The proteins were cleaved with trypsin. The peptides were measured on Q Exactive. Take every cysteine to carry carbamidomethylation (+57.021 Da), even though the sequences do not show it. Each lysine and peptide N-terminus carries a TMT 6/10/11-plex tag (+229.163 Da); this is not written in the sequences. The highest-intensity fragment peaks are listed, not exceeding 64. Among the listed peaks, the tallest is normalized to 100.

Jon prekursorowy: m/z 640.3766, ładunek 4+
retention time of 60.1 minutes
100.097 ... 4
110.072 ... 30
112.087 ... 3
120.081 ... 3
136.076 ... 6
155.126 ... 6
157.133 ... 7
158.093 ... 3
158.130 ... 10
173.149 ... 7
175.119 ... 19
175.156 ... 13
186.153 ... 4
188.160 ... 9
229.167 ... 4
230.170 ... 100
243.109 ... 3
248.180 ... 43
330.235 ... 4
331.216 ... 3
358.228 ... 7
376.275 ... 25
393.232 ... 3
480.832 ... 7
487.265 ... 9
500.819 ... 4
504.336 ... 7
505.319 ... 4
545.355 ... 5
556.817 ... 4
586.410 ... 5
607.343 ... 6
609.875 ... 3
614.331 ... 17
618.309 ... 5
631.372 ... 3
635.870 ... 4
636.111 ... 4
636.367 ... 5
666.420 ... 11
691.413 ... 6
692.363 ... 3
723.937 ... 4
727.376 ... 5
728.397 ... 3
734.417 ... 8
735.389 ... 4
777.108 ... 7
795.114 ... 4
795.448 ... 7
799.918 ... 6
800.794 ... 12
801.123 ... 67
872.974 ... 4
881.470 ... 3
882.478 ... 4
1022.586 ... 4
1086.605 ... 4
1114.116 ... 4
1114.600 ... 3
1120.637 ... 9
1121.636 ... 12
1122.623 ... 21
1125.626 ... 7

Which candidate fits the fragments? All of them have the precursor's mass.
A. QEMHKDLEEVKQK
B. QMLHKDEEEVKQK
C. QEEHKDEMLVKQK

It is A, QEMHKDLEEVKQK.

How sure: firm
Peak labels: 110.072 [immonium H] | 230.170 [intact tag] | 330.235 [a1] | 358.228 [b1] | 376.275 [y1] | 480.832 [y4^2] | 487.265 [b2] | 504.336 [y2] | 545.355 [y5^2] | 556.817 [b5^2] | 609.875 [y6^2] | 614.331 [b6^2] | 618.309 [b3] | 635.870 [prec-H2O^4] | 636.111 [prec-NH3^4] | 636.367 [prec-NH3^4 M+1] | 666.420 [y7^2] | 691.413 [y11^3] | 723.937 [y8^2] | 728.397 [b12^3] | 734.417 [y12^3] | 735.389 [b8^2] | 799.918 [b9^2]